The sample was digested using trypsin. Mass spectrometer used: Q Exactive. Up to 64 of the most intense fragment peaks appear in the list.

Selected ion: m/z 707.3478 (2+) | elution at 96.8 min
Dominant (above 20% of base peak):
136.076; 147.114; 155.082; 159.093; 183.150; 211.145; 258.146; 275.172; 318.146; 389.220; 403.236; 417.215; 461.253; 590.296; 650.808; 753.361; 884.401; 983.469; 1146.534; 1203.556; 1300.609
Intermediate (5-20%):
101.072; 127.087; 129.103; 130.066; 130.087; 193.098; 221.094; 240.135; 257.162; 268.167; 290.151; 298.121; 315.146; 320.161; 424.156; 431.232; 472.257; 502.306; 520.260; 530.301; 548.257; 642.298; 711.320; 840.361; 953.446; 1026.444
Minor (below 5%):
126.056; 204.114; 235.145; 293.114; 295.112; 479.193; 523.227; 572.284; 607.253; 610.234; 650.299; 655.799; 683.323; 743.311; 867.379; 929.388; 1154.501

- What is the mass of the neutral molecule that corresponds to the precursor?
  Applying (m/z − 1.00728) × 2 yields 1412.681 Da.

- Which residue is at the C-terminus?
  Residue: lysine (K).

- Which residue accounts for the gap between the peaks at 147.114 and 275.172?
  The peaks are 128.058 apart, matching glutamine (Q) with residue mass 128.059.

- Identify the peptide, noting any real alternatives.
  LPGYVMYEWQK
Confidence: confident

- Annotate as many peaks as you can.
  147.114 (y1); 275.172 (y2); 461.253 (y3); 590.296 (y4); 753.361 (y5); 884.401 (y6); 983.469 (y7); 1146.534 (y8); 1203.556 (y9); 1300.609 (y10); 650.808 (y10(2+)); 211.145 (b2); 268.167 (b3); 431.232 (b4); 530.301 (b5); 953.446 (b8); 129.103 (y1-H2O); 130.087 (y1-NH3); 257.162 (y2-H2O); 258.146 (y2-NH3); 572.284 (y4-H2O); 867.379 (y6-NH3); 642.298 (y10-NH3(2+)); 183.150 (a2); 403.236 (a4); 502.306 (a5); 127.087 (internal-PG-CO); 155.082 (internal-PG); 193.098 (internal-GY-CO); 221.094 (internal-GY); 293.114 (internal-YE); 295.112 (internal-MY); 315.146 (internal-WQ); 318.146 (internal-PGY); 320.161 (internal-GYV); 417.215 (internal-PGYV); 424.156 (internal-MYE); 479.193 (internal-YEW); 523.227 (internal-VMYE); 548.257 (internal-PGYVM); 607.253 (internal-YEWQ); 610.234 (internal-MYEW); 711.320 (internal-PGYVMY); 101.072 (immonium Q); 136.076 (immonium Y); 159.093 (immonium W)